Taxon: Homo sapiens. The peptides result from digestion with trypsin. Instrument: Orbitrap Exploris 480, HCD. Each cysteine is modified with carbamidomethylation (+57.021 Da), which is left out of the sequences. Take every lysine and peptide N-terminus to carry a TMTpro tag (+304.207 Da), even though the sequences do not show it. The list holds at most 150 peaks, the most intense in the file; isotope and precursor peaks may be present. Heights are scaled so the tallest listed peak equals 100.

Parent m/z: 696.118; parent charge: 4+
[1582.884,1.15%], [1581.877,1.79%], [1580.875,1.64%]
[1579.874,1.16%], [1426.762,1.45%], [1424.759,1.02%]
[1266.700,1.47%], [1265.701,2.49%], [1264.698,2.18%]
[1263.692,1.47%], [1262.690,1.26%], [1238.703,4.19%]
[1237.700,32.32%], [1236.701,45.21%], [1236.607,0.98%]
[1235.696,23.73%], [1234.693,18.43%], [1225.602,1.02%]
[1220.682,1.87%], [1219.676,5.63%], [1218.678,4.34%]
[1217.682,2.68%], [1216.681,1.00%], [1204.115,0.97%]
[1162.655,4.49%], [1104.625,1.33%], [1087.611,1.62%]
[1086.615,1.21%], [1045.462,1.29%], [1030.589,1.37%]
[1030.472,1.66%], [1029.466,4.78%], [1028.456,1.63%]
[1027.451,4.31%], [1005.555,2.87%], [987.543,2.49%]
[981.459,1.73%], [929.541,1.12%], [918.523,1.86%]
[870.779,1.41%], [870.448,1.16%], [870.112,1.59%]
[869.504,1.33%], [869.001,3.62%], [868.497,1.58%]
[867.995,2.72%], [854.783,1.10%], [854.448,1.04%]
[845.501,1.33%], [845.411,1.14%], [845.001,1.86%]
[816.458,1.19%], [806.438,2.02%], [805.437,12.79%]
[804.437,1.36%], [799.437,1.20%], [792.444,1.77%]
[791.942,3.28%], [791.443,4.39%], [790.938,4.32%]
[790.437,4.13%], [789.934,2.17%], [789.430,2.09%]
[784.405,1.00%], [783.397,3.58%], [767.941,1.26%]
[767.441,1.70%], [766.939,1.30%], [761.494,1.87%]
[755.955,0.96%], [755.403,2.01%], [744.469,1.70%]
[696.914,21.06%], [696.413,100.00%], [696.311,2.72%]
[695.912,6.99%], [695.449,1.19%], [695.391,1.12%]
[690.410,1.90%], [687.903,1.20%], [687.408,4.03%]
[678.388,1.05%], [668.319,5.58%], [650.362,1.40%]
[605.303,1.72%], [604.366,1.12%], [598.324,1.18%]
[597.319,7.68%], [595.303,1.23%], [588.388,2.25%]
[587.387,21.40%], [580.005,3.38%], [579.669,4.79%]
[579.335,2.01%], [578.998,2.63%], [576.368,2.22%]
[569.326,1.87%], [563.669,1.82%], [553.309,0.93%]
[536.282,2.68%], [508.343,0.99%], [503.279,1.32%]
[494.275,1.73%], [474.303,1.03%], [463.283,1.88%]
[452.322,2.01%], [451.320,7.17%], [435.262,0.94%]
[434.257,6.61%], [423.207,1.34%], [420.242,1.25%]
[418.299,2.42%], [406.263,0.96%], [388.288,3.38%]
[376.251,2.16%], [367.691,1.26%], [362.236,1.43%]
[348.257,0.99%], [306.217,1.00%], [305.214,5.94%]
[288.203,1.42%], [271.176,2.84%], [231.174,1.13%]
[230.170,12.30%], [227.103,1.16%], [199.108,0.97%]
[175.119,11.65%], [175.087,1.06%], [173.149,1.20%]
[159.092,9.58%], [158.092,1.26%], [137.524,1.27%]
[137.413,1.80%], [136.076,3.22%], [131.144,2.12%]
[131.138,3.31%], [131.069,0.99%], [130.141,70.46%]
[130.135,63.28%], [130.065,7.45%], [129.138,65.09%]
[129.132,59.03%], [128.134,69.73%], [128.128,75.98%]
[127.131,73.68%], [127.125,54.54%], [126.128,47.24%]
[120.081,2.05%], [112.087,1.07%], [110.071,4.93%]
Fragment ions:
| m/z | ion |
|---|---|
| 451.32 | y1 |
| 761.49 | y4 |
| 755.96 | y8^2 |
| 869.00 | y10^2 |
| 579.67 | y10^3 |
| 434.26 | b1 |
| 597.32 | b2 |
| 783.40 | b3 |
| 1045.46 | b5 |
| 744.47 | y4-NH3 |
| 981.46 | b5-CH4SO |
| 1027.45 | b5-H2O |
| 406.26 | a1 |
| 569.33 | a2 |
| 755.40 | a3 |
| 112.09 | immonium R-NH3 |
| 136.08 | immonium Y |
| 159.09 | immonium W |
| 305.21 | intact tag |
| 126.13 | reporter |
| 127.13 | reporter |
| 127.13 | reporter |
| 128.13 | reporter |
| 128.13 | reporter |
| 129.13 | reporter |
| 129.14 | reporter |
| 130.14 | reporter |
| 130.14 | reporter |
| 131.14 | reporter |
| 131.14 | reporter |
| 306.22 | intact tag+i |
| 435.26 | b1+i |
| 452.32 | y1+i |
| 580.01 | y10^3+i |
| 598.32 | b2+i |
| 784.41 | b3+i |
| 869.50 | y10^2+i |
| 1028.46 | b5-H2O+i |
Sequence: EYWM[Oxidation]DPEGEMKPGRK, 99%
Theoretical neutral mass: 2780.4447 Da
Intensity explained: 57%
Bond coverage: 7 of 14
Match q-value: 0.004
Protein: Activated RNA polymerase II transcriptional coactivator p15 (SUB1, P53999)
Precursor neutral mass: 2780.443 Da
Residues whose order the peaks leave open: M4-D5, P6-E7, G8-K11, P12-R14
Another precursor seems to contribute: GTINDISVLR (2+, m/z 696.41): y1 175.12, y2 288.20, b2 463.28, y4 474.30, b3 576.37, y5 587.39, b4 690.41, b5 805.44, y7 816.46, b6 918.52, y8 929.54, b7 1005.56, y9 1030.59, b8 1104.63